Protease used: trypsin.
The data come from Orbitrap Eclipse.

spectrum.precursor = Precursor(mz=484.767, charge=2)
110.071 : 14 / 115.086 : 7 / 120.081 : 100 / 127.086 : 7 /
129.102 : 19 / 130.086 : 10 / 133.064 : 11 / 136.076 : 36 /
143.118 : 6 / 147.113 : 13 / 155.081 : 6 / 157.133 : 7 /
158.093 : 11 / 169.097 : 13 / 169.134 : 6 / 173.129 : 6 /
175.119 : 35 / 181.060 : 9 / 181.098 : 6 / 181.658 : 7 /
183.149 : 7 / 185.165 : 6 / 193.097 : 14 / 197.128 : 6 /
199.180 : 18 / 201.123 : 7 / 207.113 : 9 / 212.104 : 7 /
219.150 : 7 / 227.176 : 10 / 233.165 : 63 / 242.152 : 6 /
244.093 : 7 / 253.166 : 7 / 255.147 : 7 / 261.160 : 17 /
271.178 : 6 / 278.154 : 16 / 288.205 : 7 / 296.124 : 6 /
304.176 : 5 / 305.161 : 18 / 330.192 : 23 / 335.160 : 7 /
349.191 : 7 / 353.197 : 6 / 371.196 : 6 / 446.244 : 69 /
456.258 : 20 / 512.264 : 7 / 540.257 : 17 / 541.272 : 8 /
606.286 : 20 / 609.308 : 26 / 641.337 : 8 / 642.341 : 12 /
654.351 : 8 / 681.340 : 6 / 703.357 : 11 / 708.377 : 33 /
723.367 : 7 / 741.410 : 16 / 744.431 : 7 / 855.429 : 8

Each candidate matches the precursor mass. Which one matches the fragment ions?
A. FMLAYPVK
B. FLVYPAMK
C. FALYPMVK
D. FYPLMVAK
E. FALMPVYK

Choice B (FLVYPAMK).

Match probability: 0.99
Marked peaks: y1 = 147.113, y2 = 278.154, y3 = 349.191, y4 = 446.244, y5 = 609.308, y5++ = 305.161, y6 = 708.377, b2 = 261.160, y1-H2O = 129.102, y1-NH3 = 130.086, a2 = 233.165, int(PA) = 169.097, imm F = 120.081, imm Y = 136.076